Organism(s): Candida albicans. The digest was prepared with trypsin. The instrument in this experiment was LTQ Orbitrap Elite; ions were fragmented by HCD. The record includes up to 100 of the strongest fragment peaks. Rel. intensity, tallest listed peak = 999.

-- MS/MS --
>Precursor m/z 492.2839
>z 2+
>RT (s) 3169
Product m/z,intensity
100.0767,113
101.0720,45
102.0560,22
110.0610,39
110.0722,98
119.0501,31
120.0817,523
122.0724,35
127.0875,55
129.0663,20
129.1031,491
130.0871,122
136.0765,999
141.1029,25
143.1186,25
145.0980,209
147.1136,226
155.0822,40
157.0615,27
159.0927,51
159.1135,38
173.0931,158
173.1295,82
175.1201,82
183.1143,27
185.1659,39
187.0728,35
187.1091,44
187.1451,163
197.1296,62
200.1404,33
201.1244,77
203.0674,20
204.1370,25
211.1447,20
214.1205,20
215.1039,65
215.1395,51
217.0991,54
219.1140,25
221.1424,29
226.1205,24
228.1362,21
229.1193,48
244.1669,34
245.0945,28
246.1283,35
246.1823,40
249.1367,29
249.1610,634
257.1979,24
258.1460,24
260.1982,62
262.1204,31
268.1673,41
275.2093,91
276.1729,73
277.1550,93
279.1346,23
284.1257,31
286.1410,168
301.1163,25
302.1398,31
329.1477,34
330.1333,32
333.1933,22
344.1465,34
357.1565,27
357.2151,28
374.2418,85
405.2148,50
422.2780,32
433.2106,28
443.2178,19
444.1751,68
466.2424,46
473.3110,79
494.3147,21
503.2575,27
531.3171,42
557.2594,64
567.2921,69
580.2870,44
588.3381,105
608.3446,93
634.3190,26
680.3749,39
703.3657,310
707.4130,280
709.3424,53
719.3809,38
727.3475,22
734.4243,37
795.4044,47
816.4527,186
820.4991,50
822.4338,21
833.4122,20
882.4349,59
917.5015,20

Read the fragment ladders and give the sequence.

The precursor ion at m/z 492.2839 carries charge 2+, so its neutral mass is 982.553 Da.

y ions in order from the C-terminus, measured from water plus a proton (19.018):
y1 147.1136: +128.0958 = K
y2 275.2093: +128.0957 = K
y3 422.2780: +147.0687 = F
y(n) 608.3446: +186.0666 = tentatively W, or A + D, or E + G, order unknown
y(n) 707.4130: +99.0684 = V
y(n) 820.4991: +113.0861 = L/I
From: last y ion; to: whole peptide (MH+); difference: 163.06 = Y

Putting the steps together: YLV{186.0666}FKK. This is not a full sequence. Each L may be isoleucine.

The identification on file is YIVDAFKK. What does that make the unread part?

- DA: calculated 186.064, observed 186.0666
Total: 982.549 Da calculated, 982.553 Da from the precursor.

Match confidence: confident
Fragment annotation:
120.0817  immonium F
129.1031  y(1)-H2O
130.0871  y(1)-NH3
136.0765  immonium Y
147.1136  y(1)
249.1610  a(2)
257.1979  y(2)-H2O
275.2093  y(2)
277.1550  b(2)
286.1410  internal VDA
422.2780  y(3)
433.2106  internal VDAF
608.3446  y(5)
707.4130  y(6)
820.4991  y(7)